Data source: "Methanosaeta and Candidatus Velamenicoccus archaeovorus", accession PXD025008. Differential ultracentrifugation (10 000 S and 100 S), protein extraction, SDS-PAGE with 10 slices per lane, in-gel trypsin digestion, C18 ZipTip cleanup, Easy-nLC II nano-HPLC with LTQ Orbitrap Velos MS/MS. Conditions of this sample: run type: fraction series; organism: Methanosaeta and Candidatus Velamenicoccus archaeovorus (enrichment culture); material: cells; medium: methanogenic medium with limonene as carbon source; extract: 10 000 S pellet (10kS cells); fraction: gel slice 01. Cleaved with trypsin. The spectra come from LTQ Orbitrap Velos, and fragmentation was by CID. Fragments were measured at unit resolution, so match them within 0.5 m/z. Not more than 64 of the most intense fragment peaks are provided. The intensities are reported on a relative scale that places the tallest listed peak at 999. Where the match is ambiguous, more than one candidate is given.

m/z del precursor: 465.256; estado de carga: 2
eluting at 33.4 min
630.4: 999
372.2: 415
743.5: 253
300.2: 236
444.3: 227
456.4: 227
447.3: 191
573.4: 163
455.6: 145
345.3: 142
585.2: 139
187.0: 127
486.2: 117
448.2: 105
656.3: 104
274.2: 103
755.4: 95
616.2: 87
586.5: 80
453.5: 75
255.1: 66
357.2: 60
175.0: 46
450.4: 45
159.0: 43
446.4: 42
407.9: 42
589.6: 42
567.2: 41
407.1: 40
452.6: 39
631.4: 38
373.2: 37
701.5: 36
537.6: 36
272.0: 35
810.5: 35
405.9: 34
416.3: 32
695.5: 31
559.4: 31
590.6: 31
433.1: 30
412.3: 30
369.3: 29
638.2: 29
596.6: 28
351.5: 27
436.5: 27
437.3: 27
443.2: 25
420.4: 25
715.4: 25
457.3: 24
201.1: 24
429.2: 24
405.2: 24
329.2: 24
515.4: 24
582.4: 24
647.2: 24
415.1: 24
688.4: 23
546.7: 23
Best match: DALGEVAVR
Match confidence: almost certain, 99%
PTMs: none
Molecular formula: C39H68N12O14
Calculated mass: 928.4978 Da
Bond coverage: 7 of 8
Measured neutral mass: 928.497 Da
Residues whose order the peaks leave open: D1-A2
Ions assigned: 159.0: a2, 175.0: y1, 187.0: b2, 274.2: y2, 300.2: b3, 345.3: y3, 357.2: b4, 372.2: y7++, 444.3: y4, 456.4: parent-H2O++, 486.2: b5, 573.4: y5, 585.2: b6, 630.4: y6, 631.4: y6 iso1, 656.3: b7, 743.5: y7, 755.4: b8